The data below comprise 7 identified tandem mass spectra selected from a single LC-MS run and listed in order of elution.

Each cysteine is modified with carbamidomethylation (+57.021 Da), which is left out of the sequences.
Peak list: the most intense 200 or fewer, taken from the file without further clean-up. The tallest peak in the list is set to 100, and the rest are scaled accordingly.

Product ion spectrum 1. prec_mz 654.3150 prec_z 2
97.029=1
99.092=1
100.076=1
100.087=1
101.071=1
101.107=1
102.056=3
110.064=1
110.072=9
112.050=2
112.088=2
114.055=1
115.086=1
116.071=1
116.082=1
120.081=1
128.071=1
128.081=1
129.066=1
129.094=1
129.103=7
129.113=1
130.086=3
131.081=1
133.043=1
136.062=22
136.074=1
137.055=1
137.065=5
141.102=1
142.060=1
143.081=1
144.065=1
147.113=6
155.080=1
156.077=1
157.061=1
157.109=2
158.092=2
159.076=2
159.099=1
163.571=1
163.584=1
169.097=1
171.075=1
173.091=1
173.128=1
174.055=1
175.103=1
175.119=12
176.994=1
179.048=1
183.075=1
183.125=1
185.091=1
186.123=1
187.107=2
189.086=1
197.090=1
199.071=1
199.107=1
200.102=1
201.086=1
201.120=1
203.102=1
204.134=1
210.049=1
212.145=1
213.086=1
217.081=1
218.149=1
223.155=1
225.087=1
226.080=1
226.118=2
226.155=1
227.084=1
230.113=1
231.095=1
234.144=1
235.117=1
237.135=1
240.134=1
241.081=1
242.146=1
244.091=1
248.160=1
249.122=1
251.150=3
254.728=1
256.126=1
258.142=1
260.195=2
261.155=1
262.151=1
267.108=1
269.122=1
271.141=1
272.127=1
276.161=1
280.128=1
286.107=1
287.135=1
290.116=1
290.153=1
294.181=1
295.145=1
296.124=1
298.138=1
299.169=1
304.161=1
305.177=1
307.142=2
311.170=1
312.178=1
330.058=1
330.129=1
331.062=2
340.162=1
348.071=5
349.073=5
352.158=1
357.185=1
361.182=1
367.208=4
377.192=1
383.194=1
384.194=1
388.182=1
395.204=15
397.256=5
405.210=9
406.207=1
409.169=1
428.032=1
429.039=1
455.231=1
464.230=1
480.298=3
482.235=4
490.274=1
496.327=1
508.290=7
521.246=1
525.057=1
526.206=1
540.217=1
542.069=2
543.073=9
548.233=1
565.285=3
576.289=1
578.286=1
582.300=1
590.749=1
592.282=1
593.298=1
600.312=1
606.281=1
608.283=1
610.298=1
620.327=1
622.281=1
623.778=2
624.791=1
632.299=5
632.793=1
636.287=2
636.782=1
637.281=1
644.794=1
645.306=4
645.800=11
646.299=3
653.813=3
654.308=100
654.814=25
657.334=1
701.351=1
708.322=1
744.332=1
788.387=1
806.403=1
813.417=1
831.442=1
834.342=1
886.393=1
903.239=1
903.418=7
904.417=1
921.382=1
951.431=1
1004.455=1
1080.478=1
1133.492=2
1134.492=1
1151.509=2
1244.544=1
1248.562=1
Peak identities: 175.119 = y1 | 304.161 = y2 | 405.210 = y3 | 708.322 = y6 | 951.431 = y9 | 1080.478 = y10 | 1151.509 = y11 | 357.185 = b3 | 600.312 = b6 | 701.351 = b7 | 788.387 = b8 | 903.418 = b9 | 1004.455 = b10 | 1133.492 = b11 | 157.109 = y1-H2O | 158.092 = y1-NH3 | 287.135 = y2-NH3 | 388.182 = y3-NH3 | 340.162 = b3-NH3 | 482.235 = b5-NH3 | 582.300 = b6-H2O | 886.393 = b9-NH3 | 129.113 = a1 | 645.306 = prec-H2O++ | 645.800 = prec-NH3++ | 654.308 = prec++ | 102.056 = imm. E | 112.088 = imm. R-NH3 | 646.299 = prec-NH3++ M+1 | 654.814 = prec++ M+1 | 904.417 = b9 M+1 | 1134.492 = b11 M+1
Proposed peptides:
1) RAEAATTSDTER (prob. 99%)
Precursor error: +3.2 ppm | Taxon: Caenorhabditis elegans

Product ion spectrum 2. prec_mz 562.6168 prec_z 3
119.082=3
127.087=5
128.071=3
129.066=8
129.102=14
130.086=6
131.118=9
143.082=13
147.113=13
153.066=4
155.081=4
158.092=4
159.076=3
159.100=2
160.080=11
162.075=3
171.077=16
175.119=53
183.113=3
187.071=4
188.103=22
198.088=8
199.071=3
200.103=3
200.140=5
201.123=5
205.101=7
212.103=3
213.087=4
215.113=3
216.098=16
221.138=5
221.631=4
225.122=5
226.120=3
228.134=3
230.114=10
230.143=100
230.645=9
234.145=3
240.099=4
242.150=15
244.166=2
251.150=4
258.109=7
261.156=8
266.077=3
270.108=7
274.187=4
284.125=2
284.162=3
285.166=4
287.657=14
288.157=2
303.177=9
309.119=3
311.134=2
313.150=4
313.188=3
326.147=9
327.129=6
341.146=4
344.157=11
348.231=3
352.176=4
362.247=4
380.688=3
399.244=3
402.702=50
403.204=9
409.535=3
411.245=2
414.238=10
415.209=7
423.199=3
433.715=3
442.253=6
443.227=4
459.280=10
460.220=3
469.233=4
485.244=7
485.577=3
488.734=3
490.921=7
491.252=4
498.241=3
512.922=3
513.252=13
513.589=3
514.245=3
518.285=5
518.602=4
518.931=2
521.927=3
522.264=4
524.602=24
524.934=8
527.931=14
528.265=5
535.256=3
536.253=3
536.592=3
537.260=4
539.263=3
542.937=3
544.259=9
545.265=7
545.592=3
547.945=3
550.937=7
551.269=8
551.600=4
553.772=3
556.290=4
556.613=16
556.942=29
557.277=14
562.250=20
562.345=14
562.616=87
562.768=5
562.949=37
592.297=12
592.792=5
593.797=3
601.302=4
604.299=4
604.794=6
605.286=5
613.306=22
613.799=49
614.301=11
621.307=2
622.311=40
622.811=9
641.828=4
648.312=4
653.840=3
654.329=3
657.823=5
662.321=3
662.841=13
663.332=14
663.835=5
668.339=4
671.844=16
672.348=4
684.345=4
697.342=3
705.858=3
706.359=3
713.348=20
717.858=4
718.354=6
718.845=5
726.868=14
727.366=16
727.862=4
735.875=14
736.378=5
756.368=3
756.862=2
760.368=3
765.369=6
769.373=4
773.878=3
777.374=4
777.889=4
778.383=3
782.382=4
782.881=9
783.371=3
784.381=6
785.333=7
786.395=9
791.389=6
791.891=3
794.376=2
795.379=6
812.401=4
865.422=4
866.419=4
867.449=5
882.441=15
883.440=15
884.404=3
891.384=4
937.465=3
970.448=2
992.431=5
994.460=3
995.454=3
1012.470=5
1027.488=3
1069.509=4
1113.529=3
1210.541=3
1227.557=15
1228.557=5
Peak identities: 175.119 = y1 | 459.280 = y3 | 230.143 = y3++ | 287.657 = y4++ | 352.176 = y5++ | 402.702 = y6++ | 460.220 = y7++ | 622.311 = y10++ | 671.844 = y11++ | 735.875 = y12++ | 490.921 = y12+++ | 786.395 = y13++ | 524.602 = y13+++ | 216.098 = b2 | 344.157 = b3 | 443.227 = b4 | 882.441 = b8 | 1227.557 = b11 | 756.368 = b13++ | 158.092 = y1-NH3 | 442.253 = y3-NH3 | 221.631 = y3-NH3++ | 556.290 = y4-H2O | 613.306 = y10-H2O++ | 613.799 = y10-NH3++ | 662.841 = y11-H2O++ | 663.332 = y11-NH3++ | 726.868 = y12-H2O++ | 727.366 = y12-NH3++ | 777.889 = y13-NH3++ | 198.088 = b2-H2O | 199.071 = b2-NH3 | 326.147 = b3-H2O | 327.129 = b3-NH3 | 522.264 = b5-H2O | 865.422 = b8-NH3 | 1210.541 = b11-NH3 | 188.103 = a2 | 556.613 = prec-H2O+++ | 556.942 = prec-NH3+++ | 562.616 = prec+++ | 200.140 = int(QV-CO) | 212.103 = int(TQ-H2O) | 228.134 = int(QV) | 230.114 = int(TQ) | 285.166 = int(QR) | 230.645 = y3++ M+1 | 288.157 = y4++ M+1 | 403.204 = y6++ M+1 | 491.252 = y12+++ M+1 | 524.934 = y13+++ M+1 | 557.277 = prec-NH3+++ M+1 | 562.949 = prec+++ M+1 | 614.301 = y10-NH3++ M+1 | 622.811 = y10++ M+1 | 663.835 = y11-NH3++ M+1 | 672.348 = y11++ M+1 | 727.862 = y12-NH3++ M+1 | 736.378 = y12++ M+1 | 866.419 = b8-NH3 M+1 | 883.440 = b8 M+1 | 1228.557 = b11 M+1
Proposed peptides:
1) NTQVPARDTEDQRR (prob. 99%)
Precursor error: +2.6 ppm | Taxon: Caenorhabditis elegans

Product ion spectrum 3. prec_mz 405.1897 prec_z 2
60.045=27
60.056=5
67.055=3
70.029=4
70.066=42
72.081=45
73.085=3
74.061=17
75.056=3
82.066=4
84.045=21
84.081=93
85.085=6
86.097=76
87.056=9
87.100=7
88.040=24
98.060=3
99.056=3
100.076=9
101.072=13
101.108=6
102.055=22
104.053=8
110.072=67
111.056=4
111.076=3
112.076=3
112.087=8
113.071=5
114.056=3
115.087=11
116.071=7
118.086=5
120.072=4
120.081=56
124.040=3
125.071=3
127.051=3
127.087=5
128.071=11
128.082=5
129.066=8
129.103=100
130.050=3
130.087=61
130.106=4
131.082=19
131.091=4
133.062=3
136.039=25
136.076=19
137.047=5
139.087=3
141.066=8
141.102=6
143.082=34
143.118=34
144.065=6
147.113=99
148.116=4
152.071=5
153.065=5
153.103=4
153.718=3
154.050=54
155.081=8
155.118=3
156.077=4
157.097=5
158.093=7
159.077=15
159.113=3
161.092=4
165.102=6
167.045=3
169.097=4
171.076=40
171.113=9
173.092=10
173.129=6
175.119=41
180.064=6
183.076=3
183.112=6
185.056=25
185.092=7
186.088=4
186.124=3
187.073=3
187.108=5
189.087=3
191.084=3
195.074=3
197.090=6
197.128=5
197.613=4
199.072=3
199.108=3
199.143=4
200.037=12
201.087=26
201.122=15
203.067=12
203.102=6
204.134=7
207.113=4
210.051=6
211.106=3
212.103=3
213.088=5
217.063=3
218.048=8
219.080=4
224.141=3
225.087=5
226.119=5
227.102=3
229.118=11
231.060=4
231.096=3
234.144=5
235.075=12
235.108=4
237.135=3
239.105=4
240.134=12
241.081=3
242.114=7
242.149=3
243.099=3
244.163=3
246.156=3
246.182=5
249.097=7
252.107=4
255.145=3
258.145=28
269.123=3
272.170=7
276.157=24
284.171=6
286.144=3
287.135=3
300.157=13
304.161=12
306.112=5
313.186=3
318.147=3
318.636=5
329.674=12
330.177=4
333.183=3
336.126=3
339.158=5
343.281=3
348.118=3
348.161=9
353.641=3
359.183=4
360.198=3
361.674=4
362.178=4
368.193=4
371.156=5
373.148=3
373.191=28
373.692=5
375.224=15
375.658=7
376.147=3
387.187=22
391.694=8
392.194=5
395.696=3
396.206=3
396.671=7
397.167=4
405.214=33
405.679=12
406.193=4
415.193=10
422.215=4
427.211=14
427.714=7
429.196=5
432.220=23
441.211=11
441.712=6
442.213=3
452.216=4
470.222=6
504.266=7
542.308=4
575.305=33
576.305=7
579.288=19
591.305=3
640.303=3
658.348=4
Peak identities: 147.113 = y1 | 276.157 = y2 | 375.224 = y3 | 504.266 = y4 | 575.305 = y5 | 361.674 = y6++ | 235.075 = b2 | 306.112 = b3 | 129.103 = y1-H2O | 130.087 = y1-NH3 | 258.145 = y2-H2O | 329.674 = y6-CH4SO++ | 171.076 = b2-CH4SO | 217.063 = b2-H2O | 242.114 = b3-CH4SO | 371.156 = b4-CH4SO | 470.222 = b5-CH4SO | 60.045 = a1 | 373.191 = prec-CH4SO++ | 300.157 = int(AEV) | 429.196 = int(AEVE) | 72.081 = imm. V | 84.045 = imm. E-H2O | 84.081 = imm. K-NH3 | 101.108 = imm. K | 102.055 = imm. E | 104.053 = imm. M | 73.085 = imm. V M+1 | 85.085 = imm. K-NH3 M+1 | 130.106 = y1-H2O M+1 | 131.091 = y1-NH3 M+1 | 148.116 = y1 M+1 | 330.177 = y6-CH4SO++ M+1 | 373.692 = prec-CH4SO++ M+1 | 576.305 = y5 M+1
Proposed peptides:
1) SM[Oxidation]AEVEK (prob. 99%)
Precursor error: +1.5 ppm | Taxon: Caenorhabditis elegans

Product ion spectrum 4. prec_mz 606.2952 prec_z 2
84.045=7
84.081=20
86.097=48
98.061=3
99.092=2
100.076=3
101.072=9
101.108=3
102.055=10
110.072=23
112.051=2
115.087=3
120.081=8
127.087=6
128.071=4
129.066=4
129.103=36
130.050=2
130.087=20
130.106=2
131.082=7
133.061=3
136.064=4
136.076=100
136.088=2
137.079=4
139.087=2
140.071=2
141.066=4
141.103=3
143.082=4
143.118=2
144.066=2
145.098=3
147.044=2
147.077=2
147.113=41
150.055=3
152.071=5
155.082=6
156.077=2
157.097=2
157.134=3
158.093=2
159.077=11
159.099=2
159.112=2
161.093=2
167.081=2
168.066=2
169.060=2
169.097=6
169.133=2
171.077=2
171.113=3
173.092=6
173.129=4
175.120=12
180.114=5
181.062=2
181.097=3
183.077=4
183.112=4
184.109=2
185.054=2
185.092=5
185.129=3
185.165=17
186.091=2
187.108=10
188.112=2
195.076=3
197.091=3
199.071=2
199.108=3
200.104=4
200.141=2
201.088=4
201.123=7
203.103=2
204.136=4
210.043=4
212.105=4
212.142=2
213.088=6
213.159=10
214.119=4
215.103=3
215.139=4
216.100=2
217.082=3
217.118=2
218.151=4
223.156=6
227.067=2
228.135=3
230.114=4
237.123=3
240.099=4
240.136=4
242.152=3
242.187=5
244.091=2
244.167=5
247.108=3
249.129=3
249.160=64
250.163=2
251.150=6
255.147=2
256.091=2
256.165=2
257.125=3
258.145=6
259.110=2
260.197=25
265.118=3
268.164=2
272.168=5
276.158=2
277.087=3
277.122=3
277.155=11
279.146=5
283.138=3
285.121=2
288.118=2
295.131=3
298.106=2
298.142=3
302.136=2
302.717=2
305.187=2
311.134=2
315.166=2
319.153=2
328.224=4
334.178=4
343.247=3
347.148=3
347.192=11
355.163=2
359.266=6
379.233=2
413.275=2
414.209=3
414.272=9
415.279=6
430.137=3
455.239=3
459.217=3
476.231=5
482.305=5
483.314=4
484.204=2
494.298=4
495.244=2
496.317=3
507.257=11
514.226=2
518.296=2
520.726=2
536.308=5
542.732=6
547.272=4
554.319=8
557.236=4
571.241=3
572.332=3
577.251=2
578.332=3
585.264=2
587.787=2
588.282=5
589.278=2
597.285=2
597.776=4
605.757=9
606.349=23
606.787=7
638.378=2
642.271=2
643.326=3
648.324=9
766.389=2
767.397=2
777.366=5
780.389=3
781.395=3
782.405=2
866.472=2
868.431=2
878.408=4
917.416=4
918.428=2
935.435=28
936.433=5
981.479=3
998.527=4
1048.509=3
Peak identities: 147.113 = y1 | 276.158 = y2 | 347.192 = y3 | 476.231 = y4 | 547.272 = y5 | 648.324 = y6 | 777.366 = y7 | 878.408 = y8 | 935.435 = y9 | 1048.509 = y10 | 277.155 = b2 | 334.178 = b3 | 129.103 = y1-H2O | 130.087 = y1-NH3 | 258.145 = y2-H2O | 459.217 = y4-NH3 | 917.416 = y9-H2O | 249.160 = a2 | 597.285 = prec-H2O++ | 597.776 = prec-NH3++ | 131.082 = int(GT-CO) | 141.066 = int(GT-H2O) | 143.118 = int(LG-CO) | 145.098 = int(TA-CO) | 155.082 = int(TA-H2O) | 159.077 = int(GT) | 171.113 = int(LG) | 173.092 = int(TA) | 183.077 = int(AE-H2O) | 201.088 = int(AE) | 288.118 = int(GTE) | 302.136 = int(ETA) | 84.045 = imm. E-H2O | 84.081 = imm. K-NH3 | 86.097 = imm. L/I | 101.108 = imm. K | 102.055 = imm. E | 136.076 = imm. Y | 130.106 = y1-H2O M+1 | 137.079 = imm. Y M+1 | 250.163 = a2 M+1 | 936.433 = y9 M+1
Proposed peptides:
1) YLGTETAEAEK (prob. 99%)
Precursor error: +3.4 ppm | Taxon: Caenorhabditis elegans

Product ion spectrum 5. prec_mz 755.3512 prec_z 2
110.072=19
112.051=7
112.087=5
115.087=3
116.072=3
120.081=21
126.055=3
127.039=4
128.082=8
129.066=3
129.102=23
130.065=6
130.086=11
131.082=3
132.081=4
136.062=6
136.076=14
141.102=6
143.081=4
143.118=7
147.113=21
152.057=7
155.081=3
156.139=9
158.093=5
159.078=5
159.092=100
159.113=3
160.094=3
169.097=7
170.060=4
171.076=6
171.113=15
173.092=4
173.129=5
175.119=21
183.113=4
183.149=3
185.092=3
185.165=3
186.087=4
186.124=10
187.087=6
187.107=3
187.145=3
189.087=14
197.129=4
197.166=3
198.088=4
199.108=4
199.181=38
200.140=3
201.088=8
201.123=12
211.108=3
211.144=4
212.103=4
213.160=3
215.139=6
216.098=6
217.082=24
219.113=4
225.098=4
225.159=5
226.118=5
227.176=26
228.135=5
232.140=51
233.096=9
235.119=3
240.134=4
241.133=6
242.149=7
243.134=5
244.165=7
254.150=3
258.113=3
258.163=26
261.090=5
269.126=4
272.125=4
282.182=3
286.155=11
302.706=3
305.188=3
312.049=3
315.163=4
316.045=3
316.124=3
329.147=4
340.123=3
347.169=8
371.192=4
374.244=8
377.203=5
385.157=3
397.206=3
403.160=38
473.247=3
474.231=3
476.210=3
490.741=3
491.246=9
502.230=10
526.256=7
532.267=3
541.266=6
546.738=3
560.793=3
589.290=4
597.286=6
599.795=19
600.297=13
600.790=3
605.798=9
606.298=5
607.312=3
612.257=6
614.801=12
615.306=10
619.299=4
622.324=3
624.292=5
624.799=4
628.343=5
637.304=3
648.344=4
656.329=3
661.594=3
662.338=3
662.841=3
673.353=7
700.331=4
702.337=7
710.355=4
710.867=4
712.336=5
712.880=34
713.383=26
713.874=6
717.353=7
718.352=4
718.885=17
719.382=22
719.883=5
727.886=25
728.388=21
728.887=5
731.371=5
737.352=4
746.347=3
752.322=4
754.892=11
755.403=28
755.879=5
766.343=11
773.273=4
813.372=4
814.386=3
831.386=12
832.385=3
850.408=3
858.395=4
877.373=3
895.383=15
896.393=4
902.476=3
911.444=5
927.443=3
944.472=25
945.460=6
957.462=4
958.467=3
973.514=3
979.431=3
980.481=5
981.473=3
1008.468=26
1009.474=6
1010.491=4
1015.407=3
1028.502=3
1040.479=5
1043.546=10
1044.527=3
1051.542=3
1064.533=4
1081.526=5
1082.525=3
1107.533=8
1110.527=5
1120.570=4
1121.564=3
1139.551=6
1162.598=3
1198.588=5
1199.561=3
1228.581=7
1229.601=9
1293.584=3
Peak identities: 147.113 = y1 | 377.203 = y3 | 491.246 = y4 | 619.299 = y5 | 766.343 = y6 | 895.383 = y7 | 1008.468 = y8 | 1107.533 = y9 | 217.082 = b2 | 403.160 = b3 | 502.230 = b4 | 129.102 = y1-H2O | 130.086 = y1-NH3 | 831.386 = y7-CH4SO | 877.373 = y7-H2O | 944.472 = y8-CH4SO | 189.087 = a2 | 746.347 = prec-H2O++ | 159.092 = imm. W | 160.094 = imm. W M+1 | 832.385 = y7-CH4SO M+1 | 896.393 = y7 M+1 | 1009.474 = y8 M+1
Proposed peptides:
1) SEWVLEM[Oxidation]QNTEK (prob. 99%)
Precursor error: +4.1 ppm | Taxon: Caenorhabditis elegans

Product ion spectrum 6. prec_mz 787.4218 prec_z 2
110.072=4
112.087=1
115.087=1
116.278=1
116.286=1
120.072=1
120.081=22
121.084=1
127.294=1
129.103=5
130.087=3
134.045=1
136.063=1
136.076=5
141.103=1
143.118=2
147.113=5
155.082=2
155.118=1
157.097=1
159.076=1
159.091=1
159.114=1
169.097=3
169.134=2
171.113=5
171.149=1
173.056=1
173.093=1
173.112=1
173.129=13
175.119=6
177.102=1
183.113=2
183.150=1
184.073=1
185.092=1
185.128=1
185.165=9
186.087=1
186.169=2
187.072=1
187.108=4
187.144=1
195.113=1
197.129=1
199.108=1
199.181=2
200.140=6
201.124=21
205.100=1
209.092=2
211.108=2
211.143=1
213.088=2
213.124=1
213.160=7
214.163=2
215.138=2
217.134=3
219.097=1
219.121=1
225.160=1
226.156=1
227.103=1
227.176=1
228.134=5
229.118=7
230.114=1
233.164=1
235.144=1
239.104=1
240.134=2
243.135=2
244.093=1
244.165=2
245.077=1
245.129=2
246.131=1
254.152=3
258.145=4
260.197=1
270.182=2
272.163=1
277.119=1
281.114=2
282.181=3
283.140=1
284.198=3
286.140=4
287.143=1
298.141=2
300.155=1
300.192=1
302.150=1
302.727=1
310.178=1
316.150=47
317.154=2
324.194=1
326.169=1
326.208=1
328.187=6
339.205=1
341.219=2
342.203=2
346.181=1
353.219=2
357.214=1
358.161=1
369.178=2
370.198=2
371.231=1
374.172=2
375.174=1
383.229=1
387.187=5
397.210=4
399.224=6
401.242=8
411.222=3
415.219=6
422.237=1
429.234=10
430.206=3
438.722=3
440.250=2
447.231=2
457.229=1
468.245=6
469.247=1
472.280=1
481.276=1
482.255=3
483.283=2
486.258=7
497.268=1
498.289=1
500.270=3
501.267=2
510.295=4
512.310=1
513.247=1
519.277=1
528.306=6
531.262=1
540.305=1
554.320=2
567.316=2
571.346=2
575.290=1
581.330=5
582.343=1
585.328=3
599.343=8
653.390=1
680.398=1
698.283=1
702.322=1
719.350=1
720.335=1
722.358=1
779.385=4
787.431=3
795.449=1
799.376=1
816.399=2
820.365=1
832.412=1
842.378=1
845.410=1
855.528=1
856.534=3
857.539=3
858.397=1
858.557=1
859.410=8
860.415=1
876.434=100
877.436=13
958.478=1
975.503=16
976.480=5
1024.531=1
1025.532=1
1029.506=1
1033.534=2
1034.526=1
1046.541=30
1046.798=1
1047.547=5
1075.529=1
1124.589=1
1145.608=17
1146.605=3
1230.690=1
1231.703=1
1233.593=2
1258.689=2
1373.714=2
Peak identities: 175.119 = y1 | 346.181 = y3 | 447.231 = y4 | 575.290 = y5 | 722.358 = y6 | 779.385 = y7 | 876.434 = y8 | 438.722 = y8++ | 975.503 = y9 | 1046.541 = y10 | 1145.608 = y11 | 1258.689 = y12 | 1373.714 = y13 | 201.124 = b2 | 316.150 = b3 | 429.234 = b4 | 528.306 = b5 | 599.343 = b6 | 430.206 = y4-NH3 | 859.410 = y8-NH3 | 958.478 = y9-NH3 | 1029.506 = y10-NH3 | 183.113 = b2-H2O | 298.141 = b3-H2O | 411.222 = b4-H2O | 510.295 = b5-H2O | 581.330 = b6-H2O | 680.398 = b7-H2O | 173.129 = a2 | 401.242 = a4 | 571.346 = a6 | 143.118 = int(VA-CO) | 155.082 = int(PG) | 159.076 = int(TG) | 169.134 = int(VP-CO) | 171.113 = int(VA) | 177.102 = int(GF-CO) | 185.165 = int(IV-CO) | 197.129 = int(VP) | 205.100 = int(GF) | 213.160 = int(IV) | 229.118 = int(LD) | 230.114 = int(QT) | 254.152 = int(VPG) | 270.182 = int(VAV) | 284.198 = int(IVA) | 302.150 = int(PGF) | 328.187 = int(DIV) | 342.203 = int(LDI) | 399.224 = int(DIVA) | 112.087 = imm. R-NH3 | 120.081 = imm. F | 121.084 = imm. F M+1 | 186.169 = int(IV-CO) M+1 | 214.163 = int(IV) M+1 | 317.154 = b3 M+1 | 860.415 = y8-NH3 M+1 | 877.436 = y8 M+1 | 1047.547 = y10 M+1 | 1146.605 = y11 M+1
Proposed peptides:
1) SLDIVAVPGFQTGNR (prob. 99%)
Precursor error: +1.9 ppm | Taxon: Caenorhabditis elegans

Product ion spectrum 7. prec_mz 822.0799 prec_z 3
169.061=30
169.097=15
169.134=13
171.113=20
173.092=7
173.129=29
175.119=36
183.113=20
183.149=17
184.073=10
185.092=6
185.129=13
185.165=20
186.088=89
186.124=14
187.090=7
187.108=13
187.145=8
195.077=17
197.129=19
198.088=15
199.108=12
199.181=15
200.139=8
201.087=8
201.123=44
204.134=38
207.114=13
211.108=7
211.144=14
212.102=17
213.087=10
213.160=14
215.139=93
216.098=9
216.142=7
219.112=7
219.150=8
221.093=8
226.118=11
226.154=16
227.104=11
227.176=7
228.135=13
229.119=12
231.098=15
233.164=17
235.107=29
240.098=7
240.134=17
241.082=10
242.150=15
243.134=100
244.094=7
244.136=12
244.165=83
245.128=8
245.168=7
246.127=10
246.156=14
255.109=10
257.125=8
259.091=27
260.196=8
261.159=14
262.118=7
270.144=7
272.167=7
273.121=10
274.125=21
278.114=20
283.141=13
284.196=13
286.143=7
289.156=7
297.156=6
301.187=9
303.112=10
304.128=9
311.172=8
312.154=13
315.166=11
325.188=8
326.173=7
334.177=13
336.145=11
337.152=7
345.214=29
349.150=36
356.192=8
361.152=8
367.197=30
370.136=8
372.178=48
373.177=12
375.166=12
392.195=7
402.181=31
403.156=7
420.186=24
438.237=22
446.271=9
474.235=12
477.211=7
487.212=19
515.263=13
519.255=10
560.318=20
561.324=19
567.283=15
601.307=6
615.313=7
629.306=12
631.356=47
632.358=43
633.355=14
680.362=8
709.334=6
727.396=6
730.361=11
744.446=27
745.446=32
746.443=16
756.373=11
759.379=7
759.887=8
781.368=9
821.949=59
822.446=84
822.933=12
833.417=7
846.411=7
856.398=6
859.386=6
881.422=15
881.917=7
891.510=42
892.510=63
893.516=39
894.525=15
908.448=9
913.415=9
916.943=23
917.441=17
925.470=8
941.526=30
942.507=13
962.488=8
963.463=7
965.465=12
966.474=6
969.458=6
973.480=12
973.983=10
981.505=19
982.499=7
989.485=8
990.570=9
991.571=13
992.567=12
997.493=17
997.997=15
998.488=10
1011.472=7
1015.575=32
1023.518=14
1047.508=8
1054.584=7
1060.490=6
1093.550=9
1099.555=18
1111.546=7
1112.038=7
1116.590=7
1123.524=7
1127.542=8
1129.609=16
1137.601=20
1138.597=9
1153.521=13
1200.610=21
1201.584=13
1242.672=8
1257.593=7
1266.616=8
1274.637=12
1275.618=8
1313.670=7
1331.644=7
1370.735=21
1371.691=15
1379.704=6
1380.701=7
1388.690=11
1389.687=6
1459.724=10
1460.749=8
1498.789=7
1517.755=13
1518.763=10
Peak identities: 204.134 = y2 | 367.197 = y3 | 438.237 = y4 | 567.283 = y5 | 680.362 = y6 | 981.505 = y9 | 1137.601 = y11 | 1274.637 = y12 | 1388.690 = y14 | 1459.724 = y15 | 730.361 = y15++ | 881.422 = y18++ | 916.943 = y19++ | 973.480 = y20++ | 186.088 = b2 | 349.150 = b3 | 420.186 = b4 | 519.255 = b5 | 186.124 = y2-H2O | 187.108 = y2-NH3 | 211.108 = y4-NH3++ | 629.306 = y12-NH3++ | 1313.670 = y13-H2O | 1371.691 = y14-NH3 | 169.061 = b2-NH3 | 402.181 = b4-H2O | 403.156 = b4-NH3 | 615.313 = b6-NH3 | 392.195 = a4 | 257.125 = int(AAGG) | 284.196 = int(AVI) | 303.112 = int(AAC) | 334.177 = int(YAV) | 187.090 = b2 M+1 | 881.917 = y18++ M+1 | 917.441 = y19++ M+1 | 973.983 = y20++ M+1 | 982.499 = y9 M+1 | 1138.597 = y11 M+1 | 1389.687 = y14 M+1
Proposed peptides:
1) GQYAVIAACAAGGHGVGMLIEAYGK (prob. 99%)
Precursor error: +5.7 ppm | Taxon: Caenorhabditis elegans

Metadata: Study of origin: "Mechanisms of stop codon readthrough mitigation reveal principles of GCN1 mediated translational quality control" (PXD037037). The study's record names Caenorhabditis elegans and Homo sapiens. Protease for the digest: trypsin. Acquisition details: instrument Q Exactive HF, fragmentation HCD.